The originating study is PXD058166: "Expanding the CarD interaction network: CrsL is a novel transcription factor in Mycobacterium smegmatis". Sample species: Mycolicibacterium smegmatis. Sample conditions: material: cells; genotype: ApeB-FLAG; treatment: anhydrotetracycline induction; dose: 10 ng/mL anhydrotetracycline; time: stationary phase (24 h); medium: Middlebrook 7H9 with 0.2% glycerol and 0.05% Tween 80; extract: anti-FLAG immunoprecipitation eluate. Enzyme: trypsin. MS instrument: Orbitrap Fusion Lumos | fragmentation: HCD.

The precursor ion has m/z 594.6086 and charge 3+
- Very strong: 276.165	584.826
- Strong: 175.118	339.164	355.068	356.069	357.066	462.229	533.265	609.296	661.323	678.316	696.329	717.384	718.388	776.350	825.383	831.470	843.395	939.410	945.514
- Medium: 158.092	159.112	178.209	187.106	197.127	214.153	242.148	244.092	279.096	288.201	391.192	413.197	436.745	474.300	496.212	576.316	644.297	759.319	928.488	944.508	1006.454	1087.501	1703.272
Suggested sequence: HSGVDLSFYDQAADTR
Estimated confidence: 99%
Runners-up: none in contention
Formula: C76H112N22O28 | Monoisotopic mass: 1780.8016 Da | Mass error: +1.3 ppm | Share of listed intensity explained: 52% | Backbone bonds with an ion: 11 of 15 | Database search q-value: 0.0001 | Protein: Glycine--tRNA ligase (glyS, A0R0R9) | Protein positions: 300-315
Identified fragments: [(276.165, "y2"), (678.316, "b7-H2O"), (776.350, "y7"), (843.395, "b8"), (696.329, "b7"), (939.410, "y8"), (533.265, "y5"), (609.296, "b6"), (462.229, "y4"), (825.383, "b8-H2O"), (661.323, "y6"), (175.118, "y1"), (644.297, "y6-NH3"), (496.212, "b5"), (279.096, "internal-YD"), (244.092, "internal-DQ"), (391.192, "y3"), (759.319, "y7-NH3"), (1006.454, "b9"), (413.197, "b8-H2O^2"), (158.092, "y1-NH3")]